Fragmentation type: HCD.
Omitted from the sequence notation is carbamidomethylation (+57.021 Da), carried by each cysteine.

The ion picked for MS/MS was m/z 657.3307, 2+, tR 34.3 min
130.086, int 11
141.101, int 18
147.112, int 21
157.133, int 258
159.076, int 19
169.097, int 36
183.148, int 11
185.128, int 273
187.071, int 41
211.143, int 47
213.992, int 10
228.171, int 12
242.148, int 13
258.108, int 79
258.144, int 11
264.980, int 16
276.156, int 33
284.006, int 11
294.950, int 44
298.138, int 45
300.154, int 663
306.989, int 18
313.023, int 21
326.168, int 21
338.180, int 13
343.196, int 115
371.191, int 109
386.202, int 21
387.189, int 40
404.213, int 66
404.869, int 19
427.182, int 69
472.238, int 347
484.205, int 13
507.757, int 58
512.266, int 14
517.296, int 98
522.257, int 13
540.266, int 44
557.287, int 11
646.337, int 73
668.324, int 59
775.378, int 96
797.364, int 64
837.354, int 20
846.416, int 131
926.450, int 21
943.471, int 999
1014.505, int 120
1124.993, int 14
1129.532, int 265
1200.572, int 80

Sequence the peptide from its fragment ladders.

Precursor: m/z 657.3307; charge: 2+; neutral mass: 1312.647 Da.

y ions: C-terminus first, starting mass water plus a proton (19.018):
y1 147.112: +128.094 = K
y2 276.156: +129.044 = E
y3 404.213: +128.057 = Q
y4 517.296: +113.083 = L/I
y5 646.337: +129.041 = E
y6 775.378: +129.041 = E
y7 846.416: +71.038 = A
y8 943.471: +97.055 = P
y9 1014.505: +71.034 = A
y10 1129.532: +115.027 = D
y11 1200.572: +71.040 = A
Gap from the last y ion to MH+: 113.08 = L/I

b ladder, starting at 1.007 for a proton, read from the N-terminus:
b2 185.128: +184.121 = possibly A + L/I
b3 300.154: +115.026 = D
b4 371.191: +71.037 = A
b? 668.324: +297.133 = residues not identified by this step
b? 797.364: +129.040 = E

The match is LADAPAEELQEK (calculated mass 1312.651 Da). The masses do not tell L from I, so that choice is not read from the ladders.

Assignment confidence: near certain, 99%
Peak labels:
- y(1), 147.112
- y(2), 276.156
- y(3), 404.213
- y(4), 517.296
- y(5), 646.337
- y(6), 775.378
- y(7), 846.416
- y(8), 943.471
- y(8)(2+), 472.238
- y(9), 1014.505
- y(9)(2+), 507.757
- y(10), 1129.532
- y(11), 1200.572
- b(2), 185.128
- b(3), 300.154
- b(4), 371.191
- b(7), 668.324
- b(8), 797.364
- y(1)-17, 130.086
- y(2)-18, 258.144
- y(3)-18, 386.202
- y(3)-17, 387.189
- y(8)-17, 926.450
- a(2), 157.133
- a(4), 343.196
- AP-28 internal, 141.101
- AD-28 internal, 159.076
- AP internal, 169.097
- AD internal, 187.071
- LQ internal, 242.148
- QE internal, 258.108
- PAE internal, 298.138
- PAEE internal, 427.182
- PAEEL internal, 540.266